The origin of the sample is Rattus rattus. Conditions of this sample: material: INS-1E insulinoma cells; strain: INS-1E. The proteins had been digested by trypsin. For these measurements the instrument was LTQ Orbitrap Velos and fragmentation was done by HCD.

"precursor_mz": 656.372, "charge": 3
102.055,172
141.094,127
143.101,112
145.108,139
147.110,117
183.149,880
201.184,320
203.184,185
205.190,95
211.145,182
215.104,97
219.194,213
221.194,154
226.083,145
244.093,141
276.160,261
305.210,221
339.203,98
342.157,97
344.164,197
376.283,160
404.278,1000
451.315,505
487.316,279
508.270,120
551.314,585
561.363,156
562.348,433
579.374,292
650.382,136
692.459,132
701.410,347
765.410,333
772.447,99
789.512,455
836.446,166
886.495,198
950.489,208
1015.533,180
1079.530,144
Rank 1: (itraq8)-VM(ox)VDANEVPIQK(itraq8)
Estimated confidence: secure, 99%
Other candidates: none
Mods: an iTRAQ 8-plex tag on the N-terminus, oxidation on M2 and an iTRAQ 8-plex tag on K12; Intensity explained: 78%; Bonds covered: 11 of 11; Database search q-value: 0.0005; Source protein: Glycine amidinotransferase, mitochondrial (Gatm, P50442); Location: 370-381; Precursor neutral mass: 1966.094 Da; Order not fixed by the main ion series: none
Peak identities: 102.06 = E immonium | 183.15 = PI-CO internal | 211.15 = PI internal | 215.10 = VD internal | 226.08 = NE-H2O internal | 244.09 = NE internal | 305.21 = intact tag | 339.20 = PIQ internal | 376.28 = a1 | 404.28 = b1 | 451.32 = y1 | 487.32 = b2-CH4SO | 551.31 = b2 | 561.36 = y2-H2O | 562.35 = y2-NH3 | 579.37 = y2 | 650.38 = b3 | 692.46 = y3 | 701.41 = b4-CH4SO | 765.41 = b4 | 772.45 = b5-CH4SO | 789.51 = y4 | 836.45 = b5 | 886.50 = b6-CH4SO | 950.49 = b6 | 1015.53 = b7-CH4SO | 1079.53 = b7